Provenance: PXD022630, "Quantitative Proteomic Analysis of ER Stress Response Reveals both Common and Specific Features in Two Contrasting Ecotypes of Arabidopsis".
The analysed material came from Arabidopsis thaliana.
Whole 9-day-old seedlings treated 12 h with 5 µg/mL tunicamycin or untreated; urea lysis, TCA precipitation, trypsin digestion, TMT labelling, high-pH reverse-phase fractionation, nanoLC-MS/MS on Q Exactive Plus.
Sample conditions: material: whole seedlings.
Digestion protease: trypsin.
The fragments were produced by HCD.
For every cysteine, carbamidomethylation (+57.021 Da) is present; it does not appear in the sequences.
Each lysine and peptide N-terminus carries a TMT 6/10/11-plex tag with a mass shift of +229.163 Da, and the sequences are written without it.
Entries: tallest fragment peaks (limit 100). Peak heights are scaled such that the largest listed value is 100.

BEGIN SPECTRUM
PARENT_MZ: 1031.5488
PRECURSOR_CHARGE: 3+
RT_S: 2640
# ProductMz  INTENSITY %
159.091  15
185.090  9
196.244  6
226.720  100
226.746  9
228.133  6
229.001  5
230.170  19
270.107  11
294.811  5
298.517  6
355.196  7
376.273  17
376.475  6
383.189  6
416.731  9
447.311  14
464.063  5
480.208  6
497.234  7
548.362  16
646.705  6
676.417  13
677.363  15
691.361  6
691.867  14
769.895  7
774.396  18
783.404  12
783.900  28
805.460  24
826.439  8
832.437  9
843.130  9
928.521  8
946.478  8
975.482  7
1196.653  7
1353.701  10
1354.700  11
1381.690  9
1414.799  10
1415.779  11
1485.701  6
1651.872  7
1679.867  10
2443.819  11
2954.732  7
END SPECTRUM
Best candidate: SFRPDLYSWPSLPDGINIEQTAK
Assignment confidence: 90%
Modifications: only the fixed ones
Elemental formula: C136[13C]8H220N32[15N]2O41
Matched intensity: 44%
Peak identities: 159.091: imm. W, 230.170: cleaved tag, 270.107: int PDG, 376.273: y1, 383.189: int LPDG, 416.731: b5^2+, 447.311: y2, 497.234: int PDGIN, 548.362: y3, 676.417: y4, 691.361: b9^2+, 774.396: b11-H2O^2+, 783.404: b11^2+, 805.460: y5, 832.437: b5, 928.521: b6-NH3, 1353.701: a9, 1354.700: a9 isotope, 1381.690: b9, 1414.799: y11, 1415.779: y11 isotope